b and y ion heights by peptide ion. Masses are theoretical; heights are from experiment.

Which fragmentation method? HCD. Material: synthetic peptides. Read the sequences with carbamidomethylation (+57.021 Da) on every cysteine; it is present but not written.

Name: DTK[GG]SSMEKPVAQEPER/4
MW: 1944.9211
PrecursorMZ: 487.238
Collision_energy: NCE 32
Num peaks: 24
175.119 24 y_1
201.111 18 y_3^2+
217.082 7 b_2
304.162 8 y_2
401.214 100 y_3
459.220 13 b_3
463.241 4 y_8^2+
527.288 3 y_9^2+
530.257 23 y_4
546.252 3 b_4
577.289 2 y_14^3+
591.809 2 y_10^2+
609.295 6 b_10^2+
633.284 4 b_5
644.814 5 b_11^2+
657.330 3 y_11^2+
658.315 9 y_5
729.353 8 y_6
744.362 3 y_13^2+
764.324 3 b_6
828.421 2 y_7
893.367 3 b_7
925.474 13 y_8
1021.462 2 b_8

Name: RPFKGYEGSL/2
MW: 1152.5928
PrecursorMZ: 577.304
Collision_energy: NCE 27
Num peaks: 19
132.102 19 y_1
219.134 36 y_2
254.161 23 b_2
276.155 11 y_3
401.230 16 b_3
405.198 9 y_4
439.730 48 b_7^2+
468.240 28 b_8^2+
511.756 100 b_9^2+
529.325 34 b_4
586.346 9 b_5
625.283 5 y_6
749.409 37 b_6
753.378 8 y_7
878.452 44 b_7
900.446 9 y_8
935.473 32 b_8
997.499 15 y_9
1022.505 15 b_9

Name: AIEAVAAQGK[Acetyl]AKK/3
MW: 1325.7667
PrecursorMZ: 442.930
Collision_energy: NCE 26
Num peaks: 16
147.113 3 y_1
185.128 19 b_2
275.208 1 y_2
314.171 3 b_3
346.245 2 y_3
386.737 5 y_7^2+
422.256 16 y_8^2+
471.790 17 y_9^2+
507.309 26 y_10^2+
571.830 100 y_11^2+
573.372 9 y_5
628.372 5 y_12^2+
701.430 8 y_6
772.468 12 y_7
843.505 18 y_8
942.573 3 y_9

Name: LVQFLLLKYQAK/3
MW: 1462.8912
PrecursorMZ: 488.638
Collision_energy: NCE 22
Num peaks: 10
213.160 18 b_2
341.218 2 b_3
432.271 1 y_7^2+
488.287 2 b_4
509.272 1 y_4
562.347 12 y_9^2+
626.377 100 y_10^2+
637.367 1 y_5
675.911 19 y_11^2+
750.451 1 y_6

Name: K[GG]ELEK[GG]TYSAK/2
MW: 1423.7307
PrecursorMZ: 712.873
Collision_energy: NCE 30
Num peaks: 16
147.113 24 y_1
218.150 21 y_2
305.182 33 y_3
372.188 42 b_2
468.245 29 y_4
485.272 27 b_3
569.293 35 y_5
614.314 19 b_4
811.431 40 y_6
856.452 15 b_5
940.473 49 y_7
957.500 11 b_6
1053.557 100 y_8
1120.563 10 b_7
1182.600 28 y_9
1278.632 6 b_9

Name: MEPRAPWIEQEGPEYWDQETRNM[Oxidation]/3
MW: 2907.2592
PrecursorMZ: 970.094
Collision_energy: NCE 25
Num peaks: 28
166.053 32 y_1
261.090 27 b_2
280.096 27 y_2
436.197 32 y_3
537.245 50 y_4
585.281 23 b_5
666.288 36 y_5
684.324 27 b_11^2+
712.835 41 b_12^2+
742.809 86 y_11^2+
771.320 64 y_12^2+
794.346 36 y_6
825.883 32 b_14^2+
835.841 23 y_13^2+
868.413 36 b_7
907.414 36 b_15^2+
909.373 91 y_7
981.497 64 b_8
1000.454 23 b_16^2+
1095.452 100 y_8
1110.540 41 b_9
1258.516 23 y_9
1315.092 36 b_21^2+
1324.595 41 y_21^2+
1367.641 45 b_11
1424.663 27 b_12
1484.611 36 y_11
1541.633 36 y_12

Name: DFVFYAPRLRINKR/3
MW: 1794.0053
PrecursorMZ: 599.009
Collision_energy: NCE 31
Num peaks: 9
175.119 80 y_1
263.103 80 b_2
362.171 20 b_3
400.267 90 y_6^2+
562.362 20 y_9^2+
643.894 50 y_10^2+
717.428 100 y_11^2+
766.962 50 y_12^2+
810.954 40 b_13^2+

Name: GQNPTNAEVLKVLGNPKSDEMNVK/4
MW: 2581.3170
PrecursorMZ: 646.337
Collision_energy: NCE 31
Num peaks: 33
147.113 20 y_1
186.087 67 b_2
246.181 5 y_2
300.130 11 b_3
360.224 2 y_3
491.265 3 y_4
498.231 2 b_5
520.280 3 y_14^3+
524.261 9 y_9^2+
557.975 1 y_15^3+
590.998 3 y_16^3+
609.793 11 y_11^2+
620.307 6 y_5
634.012 2 y_17^3+
657.691 5 y_18^3+
666.335 8 y_12^2+
695.705 11 y_19^3+
715.869 13 y_13^2+
729.388 20 y_20^3+
735.334 2 y_6
761.739 100 y_21^3+
779.917 10 y_14^2+
799.753 29 y_22^3+
822.366 13 y_7
836.459 10 y_15^2+
885.993 9 y_16^2+
950.514 11 y_17^2+
986.033 9 y_18^2+
1043.054 16 y_19^2+
1047.514 5 y_9
1093.578 10 y_20^2+
1218.578 4 y_11
1331.662 3 y_12

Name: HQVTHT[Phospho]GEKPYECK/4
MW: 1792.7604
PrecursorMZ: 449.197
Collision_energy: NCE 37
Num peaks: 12
147.113 42 y_1
266.125 65 b_2
302.154 16 b_5^2+
307.143 100 y_2
348.655 44 y_5^2+
365.193 28 b_3
436.186 42 y_3
466.241 43 b_4
599.249 50 y_4
696.302 86 y_5
824.397 10 y_6
1010.461 14 y_8

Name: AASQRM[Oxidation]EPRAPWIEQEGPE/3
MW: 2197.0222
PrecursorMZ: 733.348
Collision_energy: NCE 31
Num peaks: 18
148.060 2 y_1
230.114 4 b_3
245.113 100 y_2
302.135 39 y_3
431.177 6 y_4
514.273 1 b_5
522.256 2 b_9^2+
557.775 2 b_10^2+
559.236 3 y_5
606.301 1 b_11^2+
699.341 16 b_12^2+
704.846 1 y_12^2+
755.883 29 b_13^2+
790.351 6 b_7
820.404 33 b_14^2+
884.433 24 b_15^2+
948.955 42 b_16^2+
977.465 63 b_17^2+

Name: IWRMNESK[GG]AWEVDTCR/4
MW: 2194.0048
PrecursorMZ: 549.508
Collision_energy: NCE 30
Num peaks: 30
175.119 7 y_1
228.640 2 b_3^2+
276.116 2 y_4^2+
300.171 4 b_2
325.650 3 y_5^2+
335.150 8 y_2
351.181 1 b_5^2+
415.703 3 b_6^2+
436.197 41 y_3
456.272 4 b_3
459.219 4 b_7^2+
472.900 2 b_10^3+
483.211 2 y_7^2+
515.914 4 b_11^3+
551.224 100 y_4
580.287 2 b_8^2+
615.806 7 b_9^2+
632.621 3 y_14^3+
639.798 5 y_9^2+
650.293 66 y_5
683.314 5 y_10^2+
694.648 13 y_15^3+
701.355 8 b_5
708.846 7 b_10^2+
773.367 11 b_11^2+
779.335 34 y_6
830.398 9 b_6
917.430 6 b_7
965.415 19 y_7
1036.452 8 y_8